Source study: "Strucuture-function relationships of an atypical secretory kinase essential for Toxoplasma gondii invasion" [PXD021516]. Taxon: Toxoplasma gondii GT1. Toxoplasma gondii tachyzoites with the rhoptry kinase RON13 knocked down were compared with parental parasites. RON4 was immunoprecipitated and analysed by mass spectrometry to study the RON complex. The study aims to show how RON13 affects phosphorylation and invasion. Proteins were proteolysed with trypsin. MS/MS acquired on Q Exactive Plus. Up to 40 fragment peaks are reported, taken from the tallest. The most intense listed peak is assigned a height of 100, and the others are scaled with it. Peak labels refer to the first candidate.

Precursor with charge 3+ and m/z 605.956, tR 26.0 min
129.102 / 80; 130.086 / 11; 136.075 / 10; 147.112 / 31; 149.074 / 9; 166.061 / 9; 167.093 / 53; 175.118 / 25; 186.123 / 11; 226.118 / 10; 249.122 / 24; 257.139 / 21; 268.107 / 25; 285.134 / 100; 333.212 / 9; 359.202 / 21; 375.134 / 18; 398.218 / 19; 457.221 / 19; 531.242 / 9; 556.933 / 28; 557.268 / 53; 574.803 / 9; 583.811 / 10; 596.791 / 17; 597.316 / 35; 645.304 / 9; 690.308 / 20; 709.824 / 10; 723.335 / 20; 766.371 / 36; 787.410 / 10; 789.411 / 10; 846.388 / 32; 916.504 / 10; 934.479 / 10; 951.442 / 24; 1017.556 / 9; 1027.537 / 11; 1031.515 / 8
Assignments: 129.102 is y1-H2O, 130.086 is y1-NH3, 147.112 is y1, 257.139 is a2, 285.134 is b2, 398.218 is b3, 556.933 is y15 3+, 557.268 is y5-H2O, 645.304 is y12 2+, 690.308 is y6, 709.824 is y13 2+, 766.371 is y14 2+, 846.388 is y8, 1031.515 is y10
Interpretation: FHIEEEGKGVDEQGNK
Match confidence: 0.90
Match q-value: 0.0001
From protein: Phosphoglycerate kinase (TGGT1_318230, S7VZ21)
Organism: Toxoplasma gondii
Order not shown by the fragments: G7-K8, G9-V10, D11-N15